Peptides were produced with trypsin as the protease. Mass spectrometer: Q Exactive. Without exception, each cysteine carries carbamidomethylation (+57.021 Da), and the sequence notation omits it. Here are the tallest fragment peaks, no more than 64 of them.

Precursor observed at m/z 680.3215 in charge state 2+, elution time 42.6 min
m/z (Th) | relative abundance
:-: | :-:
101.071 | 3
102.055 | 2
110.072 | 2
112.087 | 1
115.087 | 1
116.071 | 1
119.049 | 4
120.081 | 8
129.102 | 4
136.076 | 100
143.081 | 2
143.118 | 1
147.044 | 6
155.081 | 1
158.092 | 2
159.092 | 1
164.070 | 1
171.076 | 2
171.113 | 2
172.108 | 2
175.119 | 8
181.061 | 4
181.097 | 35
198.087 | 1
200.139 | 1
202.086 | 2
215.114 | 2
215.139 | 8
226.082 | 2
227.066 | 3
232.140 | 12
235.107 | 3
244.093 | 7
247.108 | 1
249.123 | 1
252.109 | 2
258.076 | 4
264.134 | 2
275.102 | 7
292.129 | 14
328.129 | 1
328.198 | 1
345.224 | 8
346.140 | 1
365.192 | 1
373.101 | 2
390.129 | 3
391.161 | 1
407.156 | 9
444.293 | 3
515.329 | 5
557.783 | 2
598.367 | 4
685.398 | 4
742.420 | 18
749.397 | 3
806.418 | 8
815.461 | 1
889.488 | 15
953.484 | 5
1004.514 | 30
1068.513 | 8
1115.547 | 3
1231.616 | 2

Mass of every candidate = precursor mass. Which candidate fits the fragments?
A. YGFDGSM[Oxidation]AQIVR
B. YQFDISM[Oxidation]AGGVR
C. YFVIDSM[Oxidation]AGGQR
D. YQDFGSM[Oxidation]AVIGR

YQDFGSM[Oxidation]AVIGR, candidate D.

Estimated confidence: 0.99
What each peak is:
mz,ion
175.12,y1 +R
232.14,y2 +G
345.22,y3 +I
444.29,y4 +V
515.33,y5 +A
749.40,y7 +SM[Oxidation]
806.42,y8 +G
953.48,y9 +F
1068.51,y10 +D
292.13,b2 +YQ
407.16,b3 +D
158.09,y1-17
215.11,y2-17
328.20,y3-17
598.37,y6-64
685.40,y7-64
742.42,y8-64
889.49,y9-64
1004.51,y10-64
275.10,b2-17
390.13,b3-17
264.13,a2
143.12,AV-28 internal
171.11,AV internal
244.09,QD internal
391.16,QDF internal
101.07,imm Q
112.09,imm R-17
120.08,imm F
136.08,imm Y